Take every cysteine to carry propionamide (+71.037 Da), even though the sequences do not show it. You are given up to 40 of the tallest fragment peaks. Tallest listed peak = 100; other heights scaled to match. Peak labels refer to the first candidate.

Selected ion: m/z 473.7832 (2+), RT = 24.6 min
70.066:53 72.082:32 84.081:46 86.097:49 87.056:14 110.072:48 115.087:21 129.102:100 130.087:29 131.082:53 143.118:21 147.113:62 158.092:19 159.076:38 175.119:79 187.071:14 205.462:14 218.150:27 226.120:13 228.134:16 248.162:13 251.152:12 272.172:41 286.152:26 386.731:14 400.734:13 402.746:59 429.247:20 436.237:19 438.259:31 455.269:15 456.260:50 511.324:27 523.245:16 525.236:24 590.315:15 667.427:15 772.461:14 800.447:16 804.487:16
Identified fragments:
147.113  y1+ +K
511.324  y5+
667.427  y6+ +R
804.487  y7+ +H
402.746  y7++
438.259  y8++ +A
436.237  b4+
590.315  b6+ +PG
800.447  b8+ +PL
400.734  b8++
129.102  y1-H2O+
130.087  y1-NH3+
115.087  a2+
772.461  a8+
70.066  imm. P
84.081  imm. K-NH3
86.097  imm. L/I
110.072  imm. H
Peptide matches:
1) AAHRPGPLK [0.99]
Modified residues: none | Elemental formula: C42H71N15O10 | Theoretical neutral mass: 945.5508 Da | Error: +1.1 ppm | Cleavages seen: 6 of 8 | From protein: Pre-rRNA-processing protein TSR1 homolog (TSR1, Q2NL82) | Location: 2-10 | Species: Homo sapiens | Stretches of unproven order: P5-G6, P7-L8

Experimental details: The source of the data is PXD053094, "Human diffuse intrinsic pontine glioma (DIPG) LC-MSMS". Organism: Homo sapiens. Enzyme: trypsin. Instrument: Q Exactive HF, HCD.